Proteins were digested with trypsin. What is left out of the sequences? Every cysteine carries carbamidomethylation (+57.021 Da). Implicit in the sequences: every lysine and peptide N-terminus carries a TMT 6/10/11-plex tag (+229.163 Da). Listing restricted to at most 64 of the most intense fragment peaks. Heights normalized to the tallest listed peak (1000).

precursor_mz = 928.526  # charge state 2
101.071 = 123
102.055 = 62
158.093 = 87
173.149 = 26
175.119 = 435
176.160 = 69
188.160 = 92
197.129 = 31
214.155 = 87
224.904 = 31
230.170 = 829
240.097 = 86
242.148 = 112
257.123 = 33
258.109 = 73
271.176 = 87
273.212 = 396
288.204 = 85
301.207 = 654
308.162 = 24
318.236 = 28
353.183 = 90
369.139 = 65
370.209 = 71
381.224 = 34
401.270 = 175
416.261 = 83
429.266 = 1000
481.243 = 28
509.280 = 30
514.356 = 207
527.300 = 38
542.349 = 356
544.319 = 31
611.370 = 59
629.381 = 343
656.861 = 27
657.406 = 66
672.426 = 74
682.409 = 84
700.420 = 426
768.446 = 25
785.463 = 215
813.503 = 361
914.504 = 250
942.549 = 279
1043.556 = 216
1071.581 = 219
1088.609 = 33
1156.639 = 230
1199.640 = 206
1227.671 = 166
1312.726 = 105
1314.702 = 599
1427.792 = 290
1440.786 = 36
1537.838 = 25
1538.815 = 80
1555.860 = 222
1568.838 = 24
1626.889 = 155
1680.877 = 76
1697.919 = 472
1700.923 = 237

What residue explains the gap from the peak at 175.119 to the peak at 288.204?
The match is leucine or isoleucine (L/I): gap 113.085, residue mass 113.084.

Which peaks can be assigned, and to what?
{"175.12": "y1", "288.20": "y2", "416.26": "y3", "544.32": "y4", "657.41": "y5", "785.46": "y6", "914.50": "y7", "1043.56": "y8", "1156.64": "y9", "1227.67": "y10", "1314.70": "y11", "1427.79": "y12", "1555.86": "y13", "301.21": "b1", "429.27": "b2", "542.35": "b3", "629.38": "b4", "700.42": "b5", "813.50": "b6", "942.55": "b7", "1071.58": "b8", "1199.64": "b9", "1312.73": "b10", "1440.79": "b11", "1568.84": "b12", "158.09": "y1-NH3", "271.18": "y2-NH3", "527.30": "y4-NH3", "768.45": "y6-NH3", "1537.84": "y13-H2O", "1538.82": "y13-NH3", "611.37": "b4-H2O", "682.41": "b5-H2O", "273.21": "a1", "401.27": "a2", "514.36": "a3", "672.43": "a5", "214.16": "internal QI-CO", "240.10": "internal EQ-H2O", "242.15": "internal QI", "257.12": "internal QQ", "258.11": "internal EQ", "370.21": "internal QLQ", "101.07": "imm(Q)", "102.06": "imm(E)", "230.17": "whole tag"}

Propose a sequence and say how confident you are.
* AQISALEEQLQQIR: firm

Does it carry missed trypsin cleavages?
It has none.